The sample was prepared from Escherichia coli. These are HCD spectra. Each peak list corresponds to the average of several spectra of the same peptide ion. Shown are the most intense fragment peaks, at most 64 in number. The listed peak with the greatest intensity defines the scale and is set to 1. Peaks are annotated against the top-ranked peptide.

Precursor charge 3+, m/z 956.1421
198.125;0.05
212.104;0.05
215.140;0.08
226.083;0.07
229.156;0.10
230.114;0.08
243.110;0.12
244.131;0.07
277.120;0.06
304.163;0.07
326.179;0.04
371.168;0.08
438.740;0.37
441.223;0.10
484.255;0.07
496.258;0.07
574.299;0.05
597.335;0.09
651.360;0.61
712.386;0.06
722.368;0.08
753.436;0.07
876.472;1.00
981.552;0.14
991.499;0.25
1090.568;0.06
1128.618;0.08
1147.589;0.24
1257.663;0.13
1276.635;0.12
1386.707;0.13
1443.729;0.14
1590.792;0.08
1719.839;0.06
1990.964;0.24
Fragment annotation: 304.163 -> y2 +ER, 441.223 -> y3 +H, 651.360 -> y5 +PL, 876.472 -> y7 +PQ, 438.740 -> y7²⁺, 991.499 -> y8 +D, 496.258 -> y8²⁺, 1090.568 -> y9 +V, 1147.589 -> y10 +G, 574.299 -> y10²⁺, 1276.635 -> y11 +E, 243.110 -> b2 +NQ, 371.168 -> b3 +Q, 484.255 -> b4 +L, 597.335 -> b5 +I, 753.436 -> b6 +R, 981.552 -> b8 +LD, 1128.618 -> b9 +F, 1257.663 -> b10 +E, 1386.707 -> b11 +E, 1443.729 -> b12 +G, 722.368 -> b12²⁺, 1590.792 -> b13 +F, 1719.839 -> b14 +E, 1990.964 -> b17 +GVD, 226.083 -> b2-NH3, 277.120 -> FE internal
Peptide: NQQLIRLDFEEGFEGVDPQPLHER, probability 0.99
Chemical formula: C126H192N36O41
Theoretical neutral mass: 2865.4046 Da
Share of listed intensity explained: 89%
Backbone bonds with an ion: 18 of 23
Species: Escherichia coli